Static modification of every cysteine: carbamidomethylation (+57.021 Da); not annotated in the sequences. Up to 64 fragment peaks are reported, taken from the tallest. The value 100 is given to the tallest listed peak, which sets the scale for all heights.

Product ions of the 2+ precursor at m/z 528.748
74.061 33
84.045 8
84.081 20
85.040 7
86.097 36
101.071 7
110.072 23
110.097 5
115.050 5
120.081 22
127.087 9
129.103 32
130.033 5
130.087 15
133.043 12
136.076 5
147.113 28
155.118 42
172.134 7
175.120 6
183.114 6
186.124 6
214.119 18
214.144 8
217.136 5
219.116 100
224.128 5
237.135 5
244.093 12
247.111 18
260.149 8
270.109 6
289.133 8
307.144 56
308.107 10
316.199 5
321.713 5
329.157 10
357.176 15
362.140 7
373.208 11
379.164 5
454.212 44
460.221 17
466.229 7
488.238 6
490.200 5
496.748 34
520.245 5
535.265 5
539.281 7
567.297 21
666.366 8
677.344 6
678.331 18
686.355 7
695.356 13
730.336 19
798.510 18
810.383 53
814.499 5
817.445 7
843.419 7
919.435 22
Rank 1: M[Oxidation]VDQLFCK (confident)
Explained intensity: 62%
Protein's organism: Homo sapiens
Precursor neutral mass: 1055.481 Da
Order not shown by the fragments: M1-V2
Labelled peaks:
74.061 33 unknown
84.045 8 imm(Q-NH3)
84.081 20 imm(K-NH3)
85.040 7 unknown
86.097 36 imm(L/I)
101.071 7 imm(Q)
110.072 23 unknown
110.097 5 unknown
115.050 5 unknown
120.081 22 imm(F)
127.087 9 unknown
129.103 32 y1-H2O
130.033 5 unknown
130.087 15 y1-NH3
133.043 12 imm(C(cam))
136.076 5 unknown
147.113 28 y1
155.118 42 unknown
172.134 7 unknown
175.120 6 unknown
183.114 6 b2-CH4SO
186.124 6 unknown
214.119 18 unknown
214.144 8 unknown
217.136 5 unknown
219.116 100 a2
224.128 5 unknown
237.135 5 unknown
244.093 12 DQ internal
247.111 18 b2
260.149 8 unknown
270.109 6 unknown
289.133 8 y2-H2O
307.144 56 y2
308.107 10 FC internal
316.199 5 unknown
321.713 5 unknown
329.157 10 unknown
357.176 15 DQL internal
362.140 7 b3
373.208 11 unknown
379.164 5 unknown
454.212 44 y3
460.221 17 unknown
466.229 7 unknown
488.238 6 unknown
490.200 5 b4
496.748 34 p-CH4SO(2+)
520.245 5 unknown
535.265 5 unknown
539.281 7 b5-CH4SO
567.297 21 y4
666.366 8 unknown
677.344 6 unknown
678.331 18 y5-NH3
686.355 7 b6-CH4SO
695.356 13 y5
730.336 19 unknown
798.510 18 unknown
810.383 53 y6
814.499 5 unknown
817.445 7 unknown
843.419 7 unknown
919.435 22 unknown

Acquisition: The sample under study is from Homo sapiens. Sample details: strain: U2OS; treatment: hydroxyurea; time: 2 h; extract: His10-SUMO-2 conjugate purification (denaturing). Proteins were cut into peptides with trypsin. Fragmentation by HCD.